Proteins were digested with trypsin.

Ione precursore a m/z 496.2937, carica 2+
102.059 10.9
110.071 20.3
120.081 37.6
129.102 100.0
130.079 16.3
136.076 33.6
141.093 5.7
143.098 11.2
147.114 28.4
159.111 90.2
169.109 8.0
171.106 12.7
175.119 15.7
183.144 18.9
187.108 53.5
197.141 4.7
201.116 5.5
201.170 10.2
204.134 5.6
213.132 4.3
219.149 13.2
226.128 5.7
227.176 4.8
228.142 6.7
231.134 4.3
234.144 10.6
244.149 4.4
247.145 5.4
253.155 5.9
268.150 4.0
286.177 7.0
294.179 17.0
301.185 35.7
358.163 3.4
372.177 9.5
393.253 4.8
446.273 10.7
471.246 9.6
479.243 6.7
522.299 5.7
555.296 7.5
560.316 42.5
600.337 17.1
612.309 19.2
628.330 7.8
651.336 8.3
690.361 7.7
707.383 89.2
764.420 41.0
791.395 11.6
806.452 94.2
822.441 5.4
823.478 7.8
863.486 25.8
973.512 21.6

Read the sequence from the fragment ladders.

Precursor neutral mass is 990.573 Da (m/z 496.2937, charge state 2+).

y ladder, starting at 19.018 for water plus a proton, read from the C-terminus:
y1 147.114: +128.096 = K
y2 294.179: +147.065 = F
y3 393.253: +99.074 = V
y4 522.299: +129.046 = E
y5 651.336: +129.037 = E
y6 764.420: +113.084 = L/I
y7 863.486: +99.066 = V
What is left from the last y ion to MH+: 128.09 = K

The matched peptide is KVLEEVFK, calculated mass 990.575 Da. The ladders do not distinguish L from I.

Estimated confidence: 99%
Annotation: y1 +K (147.114), y2 +F (294.179), y3 +V (393.253), y4 +E (522.299), y5 +E (651.336), y6 +L (764.420), y7 +V (863.486), y1-H2O (129.102), F immonium (120.081)